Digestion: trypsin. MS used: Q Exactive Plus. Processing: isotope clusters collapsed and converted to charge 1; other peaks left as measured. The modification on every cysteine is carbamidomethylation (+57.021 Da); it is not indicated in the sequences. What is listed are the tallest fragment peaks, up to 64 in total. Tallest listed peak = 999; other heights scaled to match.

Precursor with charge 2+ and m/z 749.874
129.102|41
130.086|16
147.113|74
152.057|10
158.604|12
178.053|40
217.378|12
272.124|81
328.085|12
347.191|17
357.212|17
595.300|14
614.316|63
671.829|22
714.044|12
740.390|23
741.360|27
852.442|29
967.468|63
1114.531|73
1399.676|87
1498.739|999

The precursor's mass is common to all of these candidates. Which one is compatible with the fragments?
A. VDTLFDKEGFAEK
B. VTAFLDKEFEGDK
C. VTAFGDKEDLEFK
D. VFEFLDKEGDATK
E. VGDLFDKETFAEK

E

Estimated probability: 0.99
Fragment annotation: precursor = 1498.739; y12 = 1399.676; b3 = 272.124; y1 = 147.113; y9 = 1114.531; y10²⁺ = 614.316; y8 = 967.468; a2 = 129.102; y7 = 852.442; precursor-NH3²⁺ = 741.360; y11²⁺ = 671.829; y3 = 347.191; y1-NH3 = 130.086; y5 = 595.300